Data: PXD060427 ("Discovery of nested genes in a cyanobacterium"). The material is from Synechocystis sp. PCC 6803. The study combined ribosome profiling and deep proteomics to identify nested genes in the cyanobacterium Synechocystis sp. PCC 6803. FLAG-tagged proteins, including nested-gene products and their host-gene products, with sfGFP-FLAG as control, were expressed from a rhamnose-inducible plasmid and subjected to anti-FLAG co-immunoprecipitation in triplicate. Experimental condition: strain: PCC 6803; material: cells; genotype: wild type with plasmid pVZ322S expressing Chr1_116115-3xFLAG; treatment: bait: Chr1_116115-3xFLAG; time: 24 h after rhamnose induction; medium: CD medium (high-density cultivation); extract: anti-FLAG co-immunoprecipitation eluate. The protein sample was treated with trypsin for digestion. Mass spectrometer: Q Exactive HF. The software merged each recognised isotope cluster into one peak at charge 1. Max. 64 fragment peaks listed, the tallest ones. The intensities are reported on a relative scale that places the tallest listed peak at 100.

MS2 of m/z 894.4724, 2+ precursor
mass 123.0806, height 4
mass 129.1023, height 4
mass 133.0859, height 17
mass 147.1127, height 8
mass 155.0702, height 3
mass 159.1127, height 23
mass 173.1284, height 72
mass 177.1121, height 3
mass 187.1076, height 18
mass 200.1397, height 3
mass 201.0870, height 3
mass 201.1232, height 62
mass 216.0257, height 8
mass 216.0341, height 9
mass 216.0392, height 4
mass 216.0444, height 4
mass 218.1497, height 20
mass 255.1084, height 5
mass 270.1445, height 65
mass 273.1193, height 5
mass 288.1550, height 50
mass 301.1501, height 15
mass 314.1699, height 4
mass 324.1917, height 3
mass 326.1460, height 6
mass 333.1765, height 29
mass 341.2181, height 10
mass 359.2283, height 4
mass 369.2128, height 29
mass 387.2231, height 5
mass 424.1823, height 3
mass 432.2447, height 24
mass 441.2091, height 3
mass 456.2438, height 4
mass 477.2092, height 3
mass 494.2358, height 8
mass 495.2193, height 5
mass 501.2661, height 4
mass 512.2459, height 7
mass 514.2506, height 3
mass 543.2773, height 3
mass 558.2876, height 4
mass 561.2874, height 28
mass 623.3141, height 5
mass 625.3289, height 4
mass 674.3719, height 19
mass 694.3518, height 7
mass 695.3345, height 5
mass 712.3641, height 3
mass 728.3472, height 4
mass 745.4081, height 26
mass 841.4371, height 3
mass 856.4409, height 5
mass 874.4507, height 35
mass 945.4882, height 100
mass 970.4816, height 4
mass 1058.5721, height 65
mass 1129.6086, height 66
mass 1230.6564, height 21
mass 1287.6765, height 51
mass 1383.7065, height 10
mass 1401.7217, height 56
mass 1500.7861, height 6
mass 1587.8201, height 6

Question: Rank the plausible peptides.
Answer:
1. SISVNGTAIAEALEVDAK | very high, 99%

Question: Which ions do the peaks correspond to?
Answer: 147.11 y1 | 218.15 y2 | 333.18 y3 | 432.24 y4 | 561.29 y5 | 674.37 y6 | 745.41 y7 | 874.45 y8 | 945.49 y9 | 1058.57 y10 | 1129.61 y11 | 1230.66 y12 | 1287.68 y13 | 1401.72 y14 | 1500.79 y15 | 1587.82 y16 | 201.12 b2 | 288.16 b3 | 387.22 b4 | 501.27 b5 | 558.29 b6 | 129.10 y1-H2O | 200.14 y2-H2O | 543.28 y5-H2O | 856.44 y8-H2O | 1383.71 y14-H2O | 270.14 b3-H2O | 369.21 b4-H2O | 712.36 b8-H2O | 173.13 a2 | 359.23 a4 | 159.11 int. SV-CO | 187.11 int. SV | 201.09 int. AE | 255.11 int. NGT-H2O | 273.12 int. NGT | 301.15 int. SVN | 314.17 int. IAE

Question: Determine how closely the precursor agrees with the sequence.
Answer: The deviation from the calculated m/z of 894.4729 is -0.6 ppm.

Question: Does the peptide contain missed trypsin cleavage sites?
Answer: Count: 0.

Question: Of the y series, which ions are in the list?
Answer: y1, y2, y3, y4, y5, y6, y7, y8, y9, y10, y11, y12, y13, y14, y15 and y16.

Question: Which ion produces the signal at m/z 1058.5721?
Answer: m/z 1058.5721 is labelled y10, which refers to the last 10 residues (IAEALEVDAK), charge 1+.